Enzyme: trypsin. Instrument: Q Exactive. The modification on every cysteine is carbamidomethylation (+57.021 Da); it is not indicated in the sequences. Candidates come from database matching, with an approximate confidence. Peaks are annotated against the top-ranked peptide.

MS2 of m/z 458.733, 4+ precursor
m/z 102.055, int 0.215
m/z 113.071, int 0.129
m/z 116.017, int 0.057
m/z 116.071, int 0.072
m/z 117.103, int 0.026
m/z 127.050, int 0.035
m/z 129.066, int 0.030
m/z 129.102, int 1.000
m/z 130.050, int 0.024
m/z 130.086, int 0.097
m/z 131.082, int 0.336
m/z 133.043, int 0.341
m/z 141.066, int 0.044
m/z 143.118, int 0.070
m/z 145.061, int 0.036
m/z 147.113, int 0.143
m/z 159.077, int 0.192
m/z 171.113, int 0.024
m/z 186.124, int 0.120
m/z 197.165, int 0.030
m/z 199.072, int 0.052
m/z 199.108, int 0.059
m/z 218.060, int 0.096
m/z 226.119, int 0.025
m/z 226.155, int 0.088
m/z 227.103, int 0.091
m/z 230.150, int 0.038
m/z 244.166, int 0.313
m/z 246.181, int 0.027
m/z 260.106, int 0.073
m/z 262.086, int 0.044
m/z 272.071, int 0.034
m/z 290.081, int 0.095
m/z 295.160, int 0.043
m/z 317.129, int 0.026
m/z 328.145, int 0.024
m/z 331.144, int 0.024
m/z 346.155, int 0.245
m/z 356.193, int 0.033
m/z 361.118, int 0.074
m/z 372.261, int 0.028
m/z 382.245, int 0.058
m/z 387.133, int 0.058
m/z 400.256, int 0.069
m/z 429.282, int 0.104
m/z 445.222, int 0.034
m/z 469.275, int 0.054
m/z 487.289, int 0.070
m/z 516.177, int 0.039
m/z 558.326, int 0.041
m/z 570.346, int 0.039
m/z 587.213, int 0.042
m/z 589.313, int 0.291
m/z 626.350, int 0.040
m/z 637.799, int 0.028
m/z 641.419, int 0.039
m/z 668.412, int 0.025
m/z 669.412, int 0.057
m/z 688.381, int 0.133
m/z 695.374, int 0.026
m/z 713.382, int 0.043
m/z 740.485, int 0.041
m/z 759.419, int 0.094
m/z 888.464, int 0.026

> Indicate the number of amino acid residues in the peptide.
Peptide length = 17 residues.

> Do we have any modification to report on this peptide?
Modifications to report: none.

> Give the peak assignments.
147.113 = y1+ +K; 244.166 = y2+ +P; 372.261 = y3+ +K; 429.282 = y4+ +G; 589.313 = y5+ +C; 295.160 = y5++; 688.381 = y6+ +V; 759.419 = y7+ +A; 888.464 = y8+ +E; 637.799 = y11++ +PEC; 159.077 = b2+ +AS; 558.326 = b6+; 129.102 = y1-H2O+; 130.086 = y1-NH3+; 226.155 = y2-H2O+; 141.066 = b2-H2O+; 131.082 = a2+; 317.129 = VCG internal; 331.144 = AVC internal; 346.155 = CGK internal; 361.118 = CEA internal; 387.133 = PEC internal; 400.256 = GTKL internal; 445.222 = VCGK internal; 516.177 = PECE internal; 587.213 = PECEA internal; 102.055 = imm E; 133.043 = imm C(cam)

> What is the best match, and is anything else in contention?
ASGTKLPECEAVCGKPK
Est. probability: 99%
Alternative assignments: none close

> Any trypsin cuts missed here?
Count: 1. Location: after K5.

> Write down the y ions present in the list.
y1, y2, y3, y4, y5, y6, y7, y8 and y11.

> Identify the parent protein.
Haptoglobin (LOC100067869, F6XWM5), residues 97 to 113.

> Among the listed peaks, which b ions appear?
b2 and b6.